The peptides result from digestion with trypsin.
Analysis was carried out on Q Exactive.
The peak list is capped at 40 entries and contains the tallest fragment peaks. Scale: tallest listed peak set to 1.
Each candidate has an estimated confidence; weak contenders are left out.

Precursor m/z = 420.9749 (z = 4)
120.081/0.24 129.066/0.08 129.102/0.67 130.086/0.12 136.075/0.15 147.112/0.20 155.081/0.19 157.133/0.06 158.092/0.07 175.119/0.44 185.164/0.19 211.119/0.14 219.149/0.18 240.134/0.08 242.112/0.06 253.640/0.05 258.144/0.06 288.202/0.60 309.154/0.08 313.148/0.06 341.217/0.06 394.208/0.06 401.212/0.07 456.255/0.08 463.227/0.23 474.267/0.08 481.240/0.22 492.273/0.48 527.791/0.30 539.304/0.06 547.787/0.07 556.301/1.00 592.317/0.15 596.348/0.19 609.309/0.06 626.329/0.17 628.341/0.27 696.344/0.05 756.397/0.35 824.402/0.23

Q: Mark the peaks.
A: y1 175.119, y2 288.202, y4 474.267, y7 756.397, y9²⁺ 492.273, y10²⁺ 527.791, y11²⁺ 556.301, b2 258.144, y1-NH3 158.092, y4-H2O 456.255, y11-NH3²⁺ 547.787, y13-H2O²⁺ 626.329, b2-H2O 240.134, b4-H2O 394.208, b5-H2O 481.240, internal AG 129.066, internal PG 155.081, internal PGS 242.112, internal PGSA 313.148

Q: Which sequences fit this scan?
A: EKPGSAGAARPNAGELR (prob. 0.99)

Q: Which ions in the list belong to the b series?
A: b2.

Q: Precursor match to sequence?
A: The computed m/z is 420.9749; the error is therefore +0.1 ppm.